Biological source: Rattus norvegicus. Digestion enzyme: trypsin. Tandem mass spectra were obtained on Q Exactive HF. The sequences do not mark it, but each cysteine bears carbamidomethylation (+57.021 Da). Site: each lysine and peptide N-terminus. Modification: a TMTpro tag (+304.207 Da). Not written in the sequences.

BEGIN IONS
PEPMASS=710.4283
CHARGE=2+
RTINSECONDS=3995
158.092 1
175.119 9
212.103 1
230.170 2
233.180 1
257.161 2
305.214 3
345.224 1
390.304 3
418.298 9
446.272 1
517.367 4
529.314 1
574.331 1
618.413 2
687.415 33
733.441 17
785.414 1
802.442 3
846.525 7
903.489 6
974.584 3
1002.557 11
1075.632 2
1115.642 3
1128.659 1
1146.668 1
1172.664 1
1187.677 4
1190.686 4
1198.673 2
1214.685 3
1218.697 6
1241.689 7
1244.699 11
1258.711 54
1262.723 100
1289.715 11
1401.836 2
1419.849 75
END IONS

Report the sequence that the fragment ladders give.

From precursor m/z 710.4283 and charge 2+, the neutral mass comes to 1418.842 Da.

Starting from water plus a proton (19.018), the y series reads from the C-terminus:
y1 175.119: +156.101 = R
y3 345.224: +170.105 = a gap consistent with A + V, or G + L/I
y4 446.272: +101.048 = T
y5 574.331: +128.059 = Q
y6 687.415: +113.084 = L/I
y7 802.442: +115.027 = D
y8 903.489: +101.047 = T
y9 1002.557: +99.068 = V
Subtract the last y ion from the whole peptide (MH+): 417.29 = L/I with the terminal +304.21

Beginning at a proton (1.007), read the b ions from the N-terminus:
b1 418.298: +417.291 = L/I with the terminal +304.21
b2 517.367: +99.069 = V
b3 618.413: +101.046 = T
b4 733.441: +115.028 = D
b5 846.525: +113.084 = L/I
b6 974.584: +128.059 = Q
b7 1075.632: +101.048 = T
b8 1146.668: +71.036 = A
What is left from the last b ion to MH+ less water: 255.17 = a gap consistent with R + V

Joining the ladders at b 1146.668 and y 175.119: 99.07 = V

With a calculated mass of 1418.842 Da, LVTDIQTAVR is the matched peptide. Telling L from I takes more than these masses.

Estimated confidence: confident, 99%
Peak assignments:
1419.849  prec
687.415  y6
733.441  b4
1002.557  y9
175.119  y1
418.298  b1
846.525  b5
903.489  y8
517.367  b2
305.214  intact tag
390.304  a1
802.442  y7
974.584  b6
1075.632  b7
257.161  y2-NH3
618.413  b3
1146.668  b8
574.331  y5
1128.659  b8-H2O
345.224  y3
446.272  y4
158.092  y1-NH3
785.414  y7-NH3